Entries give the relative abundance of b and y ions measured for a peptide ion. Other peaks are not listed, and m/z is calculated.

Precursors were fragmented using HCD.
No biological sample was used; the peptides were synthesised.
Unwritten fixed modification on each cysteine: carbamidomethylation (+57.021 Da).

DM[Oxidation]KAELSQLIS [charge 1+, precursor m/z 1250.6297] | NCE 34
BEGIN PEAKS
#1 263.070 38 b2
#2 391.165 32 b3
#3 460.277 5 y4
#4 462.202 67 b4
#5 591.244 100 b5
#6 704.328 81 b6
#7 791.360 27 b7
#8 919.419 41 b8
#9 988.567 14 y9
#10 1032.503 57 b9
#11 1135.603 9 y10
#12 1145.587 24 b10
END PEAKS

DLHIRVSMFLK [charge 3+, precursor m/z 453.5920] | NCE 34
BEGIN PEAKS
#1 147.113 92 y1
#2 229.118 10 b2
#3 260.197 26 y2
#4 318.185 15 b5++
#5 362.707 18 y6++
#6 366.177 25 b3
#7 407.265 8 y3
#8 411.235 46 b7++
#9 440.757 13 y7++
#10 476.755 31 b8++
#11 497.299 61 y8++
#12 538.306 3 y4
#13 550.289 13 b9++
#14 565.829 100 y9++
#15 625.338 5 y5
#16 635.362 2 b5
#17 724.406 13 y6
#18 821.463 7 b7
#19 952.503 21 b8
#20 1099.572 13 b9
END PEAKS

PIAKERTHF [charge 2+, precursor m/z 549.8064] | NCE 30
BEGIN PEAKS
#1 211.144 39 b2
#2 282.181 18 b3
#3 303.145 5 y2
#4 410.276 5 b4
#5 444.738 36 y7++
#6 467.267 41 b8++
#7 501.280 30 y8++
#8 560.294 9 y4
#9 689.337 24 y5
#10 817.432 25 y6
#11 888.469 100 y7
#12 1001.553 10 y8
END PEAKS

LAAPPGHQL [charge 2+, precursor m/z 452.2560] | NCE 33
BEGIN PEAKS
#1 132.102 2 y1
#2 185.128 77 b2
#3 256.166 8 b3
#4 260.160 3 y2
#5 276.150 4 y5++
#6 324.677 36 y6++
#7 397.219 11 y3
#8 454.241 5 y4
#9 551.294 62 y5
#10 648.346 100 y6
#11 719.383 11 y7
#12 790.421 3 y8
END PEAKS

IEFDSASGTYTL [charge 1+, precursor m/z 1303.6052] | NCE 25
BEGIN PEAKS
#1 243.134 10 b2
#2 396.213 14 y3
#3 505.229 23 b4
#4 592.261 14 b5
#5 641.314 73 y6
#6 663.298 69 b6
#7 712.351 34 y7
#8 750.330 51 b7
#9 799.383 30 y8
#10 807.352 36 b8
#11 908.400 100 b9
#12 1061.479 40 y10
#13 1071.463 91 b10
#14 1172.511 74 b11
#15 1190.521 13 y11
END PEAKS

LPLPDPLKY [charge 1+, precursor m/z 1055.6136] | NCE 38
BEGIN PEAKS
#1 211.144 100 b2
#2 310.176 51 y2
#3 324.228 13 b3
#4 421.281 4 b4
#5 520.313 39 y4
#6 536.308 13 b5
#7 633.361 2 b6
#8 635.340 3 y5
#9 732.393 13 y6
#10 746.445 2 b7
#11 845.477 3 y7
#12 874.540 2 b8
#13 942.529 4 y8
END PEAKS

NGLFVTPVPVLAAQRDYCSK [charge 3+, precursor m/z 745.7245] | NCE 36
BEGIN PEAKS
#1 147.113 11 y1
#2 172.072 58 b2
#3 234.145 11 y2
#4 285.156 100 b3
#5 394.175 5 y3
#6 432.224 8 b4
#7 557.239 7 y4
#8 606.296 13 y10++
#9 655.830 6 y11++
#10 704.356 97 y12++
#11 753.890 7 y13++
#12 802.417 14 y14++
#13 828.367 5 y6
#14 852.941 9 y15++
#15 902.475 4 y16++
#16 956.425 10 y7
#17 1027.463 19 y8
#18 1098.500 27 y9
#19 1211.584 24 y10
#20 1310.652 9 y11
#21 1407.705 78 y12
#22 1506.773 6 y13
#23 1603.826 12 y14
END PEAKS

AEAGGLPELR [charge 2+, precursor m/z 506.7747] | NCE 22
BEGIN PEAKS
#1 175.119 2 y1
#2 201.087 77 b2
#3 272.124 21 b3
#4 288.203 4 y2
#5 329.146 6 b4
#6 386.167 5 b5
#7 406.735 19 y8++
#8 417.246 1 y3
#9 471.256 16 y9++
#10 499.251 24 b6
#11 514.298 90 y4
#12 627.382 8 y5
#13 684.404 17 y6
#14 741.425 48 y7
#15 812.462 100 y8
END PEAKS